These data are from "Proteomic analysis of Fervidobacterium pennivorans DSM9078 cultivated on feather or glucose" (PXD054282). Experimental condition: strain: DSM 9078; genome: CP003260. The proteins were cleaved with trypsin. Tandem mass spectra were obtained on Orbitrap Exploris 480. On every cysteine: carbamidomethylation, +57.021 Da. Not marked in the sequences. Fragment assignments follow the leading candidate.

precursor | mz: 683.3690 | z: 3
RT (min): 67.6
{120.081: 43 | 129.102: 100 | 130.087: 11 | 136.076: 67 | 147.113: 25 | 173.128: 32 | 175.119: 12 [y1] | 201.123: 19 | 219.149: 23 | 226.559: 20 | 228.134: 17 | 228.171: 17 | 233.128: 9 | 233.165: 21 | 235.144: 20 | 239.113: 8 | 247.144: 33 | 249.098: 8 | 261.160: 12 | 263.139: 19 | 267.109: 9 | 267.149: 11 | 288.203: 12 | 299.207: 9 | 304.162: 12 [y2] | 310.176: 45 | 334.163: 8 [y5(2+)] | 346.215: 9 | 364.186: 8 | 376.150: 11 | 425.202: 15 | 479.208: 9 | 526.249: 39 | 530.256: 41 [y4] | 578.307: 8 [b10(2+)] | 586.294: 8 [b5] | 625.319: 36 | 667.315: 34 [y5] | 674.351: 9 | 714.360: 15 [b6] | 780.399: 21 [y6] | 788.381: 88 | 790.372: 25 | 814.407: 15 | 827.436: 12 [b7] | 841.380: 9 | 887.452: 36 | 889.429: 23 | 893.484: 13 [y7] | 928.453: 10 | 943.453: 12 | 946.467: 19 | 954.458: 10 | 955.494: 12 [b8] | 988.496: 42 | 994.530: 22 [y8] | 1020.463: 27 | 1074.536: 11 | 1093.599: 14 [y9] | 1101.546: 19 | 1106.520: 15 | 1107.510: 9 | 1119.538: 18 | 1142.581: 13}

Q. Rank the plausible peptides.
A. KGDWVQIQVTILHPEER
Certainty: almost certain, 99%
Further peaks fit a co-eluting peptide: VKAPYDGAGSLTVYVTDYK (3+, m/z 683.02): y1 147.113, b2 228.171, b3 299.207, y2 310.176, y3 425.202, y4 526.249, y5 625.319, b6 674.351, y6 788.381, y7 887.452, b10 946.467, y8 988.496